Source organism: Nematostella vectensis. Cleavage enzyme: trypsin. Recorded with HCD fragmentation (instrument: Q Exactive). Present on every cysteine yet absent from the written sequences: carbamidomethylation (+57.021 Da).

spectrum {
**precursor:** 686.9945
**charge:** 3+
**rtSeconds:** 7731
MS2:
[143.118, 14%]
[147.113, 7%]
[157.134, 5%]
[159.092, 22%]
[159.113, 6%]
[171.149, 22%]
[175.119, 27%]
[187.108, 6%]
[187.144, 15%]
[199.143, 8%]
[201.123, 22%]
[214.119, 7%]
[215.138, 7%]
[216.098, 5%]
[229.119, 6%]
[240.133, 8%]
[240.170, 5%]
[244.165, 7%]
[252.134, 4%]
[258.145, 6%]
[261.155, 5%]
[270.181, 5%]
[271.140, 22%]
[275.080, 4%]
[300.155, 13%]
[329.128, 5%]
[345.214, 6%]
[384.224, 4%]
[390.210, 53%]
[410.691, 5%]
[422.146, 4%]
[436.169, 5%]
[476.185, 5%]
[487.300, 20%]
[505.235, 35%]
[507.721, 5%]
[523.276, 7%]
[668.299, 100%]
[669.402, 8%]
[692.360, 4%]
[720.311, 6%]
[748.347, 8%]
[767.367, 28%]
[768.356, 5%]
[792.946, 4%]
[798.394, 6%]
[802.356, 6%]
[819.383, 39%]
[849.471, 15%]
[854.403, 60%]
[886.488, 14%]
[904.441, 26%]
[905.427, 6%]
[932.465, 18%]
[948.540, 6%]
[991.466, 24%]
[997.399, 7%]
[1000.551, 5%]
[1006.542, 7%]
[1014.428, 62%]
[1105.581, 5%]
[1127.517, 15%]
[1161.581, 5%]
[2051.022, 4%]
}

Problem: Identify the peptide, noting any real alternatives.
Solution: VVNCFQALLCSVYDSQR
Conf.: high
Runners-up: n/a

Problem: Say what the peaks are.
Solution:
- int(SV-CO), 159.113
- a2, 171.149
- y1, 175.119
- int(SV), 187.108
- b2, 199.143
- int(VN), 214.119
- int(SQ), 216.098
- int(NC), 275.080
- y3, 390.210
- y4, 505.235
- y8²⁺, 507.721
- y5, 668.299
- b6, 748.347
- y6, 767.367
- b7-NH3, 802.356
- b7, 819.383
- y7, 854.403
- b8, 932.465
- y8-NH3, 997.399
- y8, 1014.428
- y9, 1127.517

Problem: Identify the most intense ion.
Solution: The signal at m/z 668.299 is annotated y5: the last 5 residues (YDSQR), charge 1+.

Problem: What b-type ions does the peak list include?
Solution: b2, b6, b7 and b8.

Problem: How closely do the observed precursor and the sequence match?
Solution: The theoretical m/z is 686.9960, which gives an error of -2.2 ppm.

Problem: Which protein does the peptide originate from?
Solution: Maestro heat-like repeat-containing protein family member 1 (NEMVEDRAFT_v1g89449, A7RPZ1), residues 1181 to 1197.